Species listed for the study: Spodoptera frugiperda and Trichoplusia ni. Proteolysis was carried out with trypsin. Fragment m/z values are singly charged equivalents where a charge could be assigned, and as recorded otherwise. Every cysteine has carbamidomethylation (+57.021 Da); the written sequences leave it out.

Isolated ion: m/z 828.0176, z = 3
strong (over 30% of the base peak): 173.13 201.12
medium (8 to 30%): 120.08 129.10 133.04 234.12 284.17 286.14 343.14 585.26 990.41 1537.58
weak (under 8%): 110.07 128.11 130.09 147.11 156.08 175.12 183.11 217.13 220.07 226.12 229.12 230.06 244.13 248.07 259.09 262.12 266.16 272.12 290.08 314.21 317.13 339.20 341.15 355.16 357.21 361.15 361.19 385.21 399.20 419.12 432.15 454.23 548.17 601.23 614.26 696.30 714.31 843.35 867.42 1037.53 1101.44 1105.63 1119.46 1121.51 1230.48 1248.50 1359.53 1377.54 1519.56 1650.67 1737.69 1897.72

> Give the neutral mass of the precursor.
The m/z less the proton mass (1.00728), all multiplied by 3, is 2481.031 Da.

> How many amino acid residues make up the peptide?
It contains 21 residues.

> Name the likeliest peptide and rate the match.
SLIDGVCSICEEEFEEGEDHK
Estimated confidence: 99%

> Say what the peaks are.
147.11 y1, 284.17 y2, 399.20 y3, 585.26 y5, 714.31 y6, 843.35 y7, 990.41 y8, 1119.46 y9, 1248.50 y10, 1377.54 y11, 1537.58 y12, 1650.67 y13, 1737.69 y14, 1897.72 y15, 201.12 b2, 314.21 b3, 129.10 y1-H2O, 130.09 y1-NH3, 266.16 y2-H2O, 696.30 y6-H2O, 1101.44 y9-H2O, 1230.48 y10-H2O, 1359.53 y11-H2O, 1519.56 y12-H2O, 183.11 b2-H2O, 173.13 a2, 220.07 internal-CS-CO, 229.12 internal-ID, 230.06 internal-CS-H2O, 248.07 internal-CS, 272.12 internal-DGV, 286.14 internal-IDG, 290.08 internal-CE, 317.13 internal-GVC, 343.14 internal-CSI-H2O, 361.15 internal-CSI, 385.21 internal-IDGV, 419.12 internal-CEE, 432.15 internal-DGVC, 548.17 internal-CEEE, 110.07 immonium H, 120.08 immonium F, 133.04 immonium C(cam)